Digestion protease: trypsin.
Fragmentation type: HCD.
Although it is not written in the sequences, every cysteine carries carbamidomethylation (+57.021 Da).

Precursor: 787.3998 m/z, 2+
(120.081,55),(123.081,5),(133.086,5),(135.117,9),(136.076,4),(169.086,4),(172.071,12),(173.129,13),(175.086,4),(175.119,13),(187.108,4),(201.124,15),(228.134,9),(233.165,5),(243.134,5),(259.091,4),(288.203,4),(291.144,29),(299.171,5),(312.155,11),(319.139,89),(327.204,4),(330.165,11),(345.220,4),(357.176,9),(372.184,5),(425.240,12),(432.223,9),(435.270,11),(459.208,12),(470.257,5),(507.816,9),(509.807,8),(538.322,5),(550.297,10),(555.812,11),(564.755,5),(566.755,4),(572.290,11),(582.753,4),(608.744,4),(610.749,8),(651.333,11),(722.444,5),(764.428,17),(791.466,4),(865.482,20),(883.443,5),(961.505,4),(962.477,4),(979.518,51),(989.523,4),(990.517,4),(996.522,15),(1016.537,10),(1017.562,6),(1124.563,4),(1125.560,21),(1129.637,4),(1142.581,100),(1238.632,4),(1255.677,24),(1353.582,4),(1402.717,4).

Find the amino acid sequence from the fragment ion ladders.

In neutral form, the 2+ precursor at m/z 787.3998 has a mass of 1572.785 Da.

y ions: C-terminus first, starting mass water plus a proton (19.018):
y1 175.119: +156.101 = R
y2 288.203: +113.084 = L/I
y3 435.270: +147.067 = F
y4 550.297: +115.027 = D
y6 764.428: +214.131 = possibly L/I + T
y7 865.482: +101.054 = T
y8 979.518: +114.036 = N
y9 1142.581: +163.063 = Y
Taking the last y ion from MH+ leaves 431.21 = an unassigned stretch

Beginning at a proton (1.007), read the b ions from the N-terminus:
b2 172.071: +171.064 = possibly G + N
b3 319.139: +147.068 = F
b4 432.223: +113.084 = L/I

Sequence with mass gaps: <171.064>FLYNT<214.131>DFLR. Read L as L or I.

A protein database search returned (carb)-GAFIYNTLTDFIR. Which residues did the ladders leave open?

Gap 171.064 -> (carb)-GA (171.064)
Gap 214.131 -> LT (214.132)
The peptide's calculated mass is 1572.794 Da.

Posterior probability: 99%
Ions assigned:
1142.581: y9
319.139: b3
120.081: Imm-F
979.518: y8
291.144: a3
1125.560: y9-NH3
865.482: y7
764.428: y6
175.119: y1
172.071: b2
435.270: y3
330.165: internal-LTD
312.155: internal-LTD-H2O
550.297: y4
432.223: b4
136.076: Imm-Y
1124.563: y9-H2O
288.203: y2
961.505: y8-H2O
1238.632: y10-NH3